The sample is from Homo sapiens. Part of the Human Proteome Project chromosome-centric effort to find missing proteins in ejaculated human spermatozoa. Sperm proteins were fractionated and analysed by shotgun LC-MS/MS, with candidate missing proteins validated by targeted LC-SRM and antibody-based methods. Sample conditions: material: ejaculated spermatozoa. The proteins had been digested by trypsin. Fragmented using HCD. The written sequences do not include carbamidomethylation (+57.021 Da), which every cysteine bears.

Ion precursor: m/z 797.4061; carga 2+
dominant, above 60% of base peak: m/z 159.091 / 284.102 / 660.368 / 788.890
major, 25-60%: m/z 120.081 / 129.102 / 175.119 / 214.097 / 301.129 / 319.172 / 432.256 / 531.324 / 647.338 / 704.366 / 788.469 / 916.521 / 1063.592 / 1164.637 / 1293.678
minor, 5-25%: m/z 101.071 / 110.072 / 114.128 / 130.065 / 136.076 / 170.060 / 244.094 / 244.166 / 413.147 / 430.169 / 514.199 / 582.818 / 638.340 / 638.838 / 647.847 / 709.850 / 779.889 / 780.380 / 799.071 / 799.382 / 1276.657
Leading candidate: WNETFQKEVIGSR
Confidence: almost certain
Modifications: none | Chemical formula: C71H108N20O22 | Mass error: +1.8 ppm | Bonds covered: 11 of 12 | Observed mass: 1592.798 Da | Order not fixed by the main ion series: G11-S12
Peak annotations:
159.091,imm. W
788.890,parent-NH3++
284.102,b2-NH3
660.368,y6
788.469,y7
916.521,y8
1063.592,y9
704.366,y12++
1164.637,y10
1293.678,y11
647.338,y11++
319.172,y3
432.256,y4
531.324,y5
301.129,b2
120.081,imm. F
175.119,y1
430.169,b3
582.818,y10++
101.071,imm. Q
638.838,y11-H2O++ 13C
244.094,internal NE
413.147,b3-NH3
638.340,y11-H2O++
1276.657,y11-NH3